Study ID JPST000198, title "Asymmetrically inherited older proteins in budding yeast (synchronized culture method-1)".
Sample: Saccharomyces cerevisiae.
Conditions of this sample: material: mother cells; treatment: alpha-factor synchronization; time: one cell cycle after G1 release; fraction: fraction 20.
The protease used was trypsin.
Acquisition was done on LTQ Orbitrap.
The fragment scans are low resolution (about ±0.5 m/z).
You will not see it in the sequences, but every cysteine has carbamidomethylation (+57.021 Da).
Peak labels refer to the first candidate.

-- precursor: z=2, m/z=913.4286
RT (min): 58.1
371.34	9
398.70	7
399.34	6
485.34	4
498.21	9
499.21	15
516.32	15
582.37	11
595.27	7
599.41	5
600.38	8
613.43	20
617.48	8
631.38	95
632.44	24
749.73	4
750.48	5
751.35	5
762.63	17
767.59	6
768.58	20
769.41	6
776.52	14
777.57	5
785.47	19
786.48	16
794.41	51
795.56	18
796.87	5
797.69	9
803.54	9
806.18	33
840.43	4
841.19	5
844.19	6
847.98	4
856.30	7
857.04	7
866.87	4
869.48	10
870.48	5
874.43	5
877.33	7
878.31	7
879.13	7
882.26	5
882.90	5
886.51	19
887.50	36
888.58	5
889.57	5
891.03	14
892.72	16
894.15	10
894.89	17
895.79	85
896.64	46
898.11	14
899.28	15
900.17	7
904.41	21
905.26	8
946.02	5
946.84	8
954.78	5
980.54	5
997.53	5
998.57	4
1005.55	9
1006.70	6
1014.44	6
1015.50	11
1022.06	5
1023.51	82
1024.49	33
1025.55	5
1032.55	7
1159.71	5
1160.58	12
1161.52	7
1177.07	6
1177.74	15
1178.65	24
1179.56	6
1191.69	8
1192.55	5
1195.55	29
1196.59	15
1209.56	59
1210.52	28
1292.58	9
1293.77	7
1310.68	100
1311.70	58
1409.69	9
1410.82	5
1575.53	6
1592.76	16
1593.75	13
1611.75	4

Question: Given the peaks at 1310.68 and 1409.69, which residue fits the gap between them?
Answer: For a gap of 99.01, the match is valine (V), with residue mass 99.07.

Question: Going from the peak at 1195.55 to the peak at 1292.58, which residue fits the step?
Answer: The peaks are 97.03 apart, matching proline (P) with residue mass 97.05.

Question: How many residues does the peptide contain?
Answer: A total of 15 residues.

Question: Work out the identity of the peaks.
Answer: 371.34 -> y3 | 631.38 -> y5 | 794.41 -> y6 | 1023.51 -> y8 | 1209.56 -> y9 | 1310.68 -> y10 | 1409.69 -> y11 | 762.63 -> y12^2+ | 806.18 -> y13^2+ | 803.54 -> b7 | 1032.55 -> b9 | 1195.55 -> b10 | 1292.58 -> b11 | 1592.76 -> b13 | 613.43 -> y5-H2O | 1005.55 -> y8-H2O | 498.21 -> b5-H2O | 499.21 -> b5-NH3 | 599.41 -> b6-H2O | 600.38 -> b6-NH3 | 785.47 -> b7-H2O | 886.51 -> b8-H2O | 1014.44 -> b9-H2O | 1015.50 -> b9-NH3 | 516.32 -> b5 or y4-H2O | 632.44 -> y5 13C | 795.56 -> y6 13C | 1006.70 -> y8-H2O 13C | 1024.49 -> y8 13C | 1196.59 -> b10 13C | 1210.52 -> y9 13C | 1293.77 -> b11 13C | 1311.70 -> y10 13C | 1410.82 -> y11 13C

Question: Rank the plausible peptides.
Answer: NTSNVTWTQYPYHSK
Match confidence: confident, 99%

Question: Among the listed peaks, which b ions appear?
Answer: b7, b9, b10, b11 and b13.